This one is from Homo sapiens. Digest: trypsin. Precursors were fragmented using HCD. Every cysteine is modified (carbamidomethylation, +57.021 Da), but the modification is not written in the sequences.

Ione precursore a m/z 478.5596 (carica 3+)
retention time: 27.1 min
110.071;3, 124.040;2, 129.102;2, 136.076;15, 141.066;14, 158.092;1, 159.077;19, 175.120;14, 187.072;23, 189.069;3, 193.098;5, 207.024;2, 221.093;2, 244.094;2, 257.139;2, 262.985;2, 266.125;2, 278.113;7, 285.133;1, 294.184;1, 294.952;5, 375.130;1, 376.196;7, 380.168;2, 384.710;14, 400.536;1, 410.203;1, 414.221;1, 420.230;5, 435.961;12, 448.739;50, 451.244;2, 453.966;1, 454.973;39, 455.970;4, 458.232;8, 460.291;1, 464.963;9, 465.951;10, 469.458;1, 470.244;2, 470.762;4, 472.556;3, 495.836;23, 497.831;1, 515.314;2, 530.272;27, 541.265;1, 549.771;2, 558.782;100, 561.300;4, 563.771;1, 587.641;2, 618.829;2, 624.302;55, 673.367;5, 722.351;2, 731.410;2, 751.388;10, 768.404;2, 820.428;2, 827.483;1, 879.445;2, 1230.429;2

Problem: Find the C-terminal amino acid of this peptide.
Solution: R = arginine.

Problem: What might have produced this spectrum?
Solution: GEMGYGAPGRPGER
Posterior probability: 99%
Could also be: none

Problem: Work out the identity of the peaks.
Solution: {"y1 +R": 175.120, "y4 +PGE": 458.232, "y7 +PGR": 768.404, "y7^2": 384.710, "y8^2 +A": 420.230, "y9^2 +G": 448.739, "y10^2 +Y": 530.272, "y11^2 +G": 558.782, "y12^2 +M": 624.302, "b2 +GE": 187.072, "b4 +MG": 375.130, "y1-17": 158.092, "y7-17": 751.388, "y7-17^2": 376.196, "y9-17": 879.445, "y11-18^2": 549.771, "a2": 159.077, "prec-18^3": 472.556, "internal MG": 189.069, "internal GY-28": 193.098, "internal GY": 221.093, "internal GYG": 278.113, "Y immonium": 136.076}

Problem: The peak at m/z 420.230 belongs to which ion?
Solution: Identity of m/z 420.230: y8^2 - the last 8 residues (APGRPGER), charge 2+.

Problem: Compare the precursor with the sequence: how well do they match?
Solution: The theoretical value, m/z 478.5579, yields a relative error of +3.6 ppm.

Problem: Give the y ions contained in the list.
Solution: y1, y4, y7, y8, y9, y10, y11 and y12.

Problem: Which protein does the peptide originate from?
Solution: Collagen alpha-1(X) chain (COL10A1, Q03692), residues 189 to 202.